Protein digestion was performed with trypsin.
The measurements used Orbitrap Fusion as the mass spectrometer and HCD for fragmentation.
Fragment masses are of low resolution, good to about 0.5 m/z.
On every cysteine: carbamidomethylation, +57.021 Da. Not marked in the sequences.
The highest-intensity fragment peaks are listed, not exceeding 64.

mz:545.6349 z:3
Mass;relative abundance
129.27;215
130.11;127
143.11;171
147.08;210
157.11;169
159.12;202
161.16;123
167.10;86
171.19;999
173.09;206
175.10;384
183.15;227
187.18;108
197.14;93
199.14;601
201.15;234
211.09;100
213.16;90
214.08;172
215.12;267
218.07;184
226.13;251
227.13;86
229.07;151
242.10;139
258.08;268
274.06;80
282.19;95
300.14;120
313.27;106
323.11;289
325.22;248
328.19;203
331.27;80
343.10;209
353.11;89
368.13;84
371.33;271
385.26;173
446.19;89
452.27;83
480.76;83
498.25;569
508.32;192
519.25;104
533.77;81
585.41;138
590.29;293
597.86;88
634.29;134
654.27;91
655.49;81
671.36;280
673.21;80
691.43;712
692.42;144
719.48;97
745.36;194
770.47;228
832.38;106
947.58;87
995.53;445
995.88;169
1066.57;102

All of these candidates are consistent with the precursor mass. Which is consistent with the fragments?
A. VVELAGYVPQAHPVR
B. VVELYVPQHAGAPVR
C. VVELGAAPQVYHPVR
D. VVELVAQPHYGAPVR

C fits best.

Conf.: secure, 99%
Matched peaks:
y1-18: 157.11
a2: 171.19
y1: 175.10
b2: 199.14
y2: 274.06
a3: 300.14
b3: 328.19
y3: 371.33
b5 or y8^2: 498.25
y4: 508.32
y9^2: 533.77
y11^2: 597.86
y12^2 or y5-17: 654.27
y5: 671.36
y6: 770.47
y8: 995.53
y9: 1066.57